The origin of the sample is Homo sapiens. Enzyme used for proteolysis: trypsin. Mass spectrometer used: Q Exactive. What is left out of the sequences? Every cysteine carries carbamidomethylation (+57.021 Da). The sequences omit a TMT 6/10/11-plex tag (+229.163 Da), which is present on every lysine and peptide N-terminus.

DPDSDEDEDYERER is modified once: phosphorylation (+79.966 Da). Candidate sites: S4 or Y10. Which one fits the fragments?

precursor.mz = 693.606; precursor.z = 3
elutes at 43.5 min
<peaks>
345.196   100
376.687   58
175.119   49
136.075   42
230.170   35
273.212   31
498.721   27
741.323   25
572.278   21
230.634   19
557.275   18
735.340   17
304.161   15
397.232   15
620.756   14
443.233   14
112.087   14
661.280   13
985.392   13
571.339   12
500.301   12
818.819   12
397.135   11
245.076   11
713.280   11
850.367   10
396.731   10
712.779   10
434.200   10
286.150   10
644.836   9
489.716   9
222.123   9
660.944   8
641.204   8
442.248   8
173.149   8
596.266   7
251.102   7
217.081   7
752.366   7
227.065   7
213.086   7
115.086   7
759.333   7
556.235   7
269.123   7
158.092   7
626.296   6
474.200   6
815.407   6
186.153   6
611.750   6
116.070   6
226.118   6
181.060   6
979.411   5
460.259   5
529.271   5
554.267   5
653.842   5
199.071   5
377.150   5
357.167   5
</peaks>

It is on S4, making the peptide DPDS(+79.97)DEDEDYERER. y5(2+) at 376.687, y7(2+) at 498.721 and y9(2+) at 620.756 can be matched with the modification on S4, but not with it on Y10.

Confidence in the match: confident
Fragment matches: immonium R-NH3 112.087 | immonium Y 136.075 | y1-NH3 158.092 | y1 175.119 | internal-PD 213.086 | internal-DE-CO 217.081 | y3-NH3(2+) 222.123 | internal-DE-H2O 227.065 | cleaved tag 230.170 | y3(2+) 230.634 | internal-DE 245.076 | y2-H2O 286.150 | y2 304.161 | b1 345.196 | y5(2+) 376.687 | y6(2+) 434.200 | b2 442.248 | y3-NH3 443.233 | y3 460.259 | y7-H2O(2+) 489.716 | y7(2+) 498.721 | y8(2+) 556.235 | b3 557.275 | y4-NH3 572.278 | y9-H2O(2+) 611.750 | y9(2+) 620.756 | b4-H3PO4 626.296 | p-H3PO4(3+) 660.944 | p-H3PO4(3+) M+1 661.280 | y11-H3PO4(2+) 712.779 | y11-H3PO4(2+) M+1 713.280 | y5-NH3 735.340 | b5-H3PO4 741.323 | y5 752.366 | y13-H3PO4(2+) 818.819 | y6-NH3 850.367 | y7-NH3 979.411 | b7-H3PO4 985.392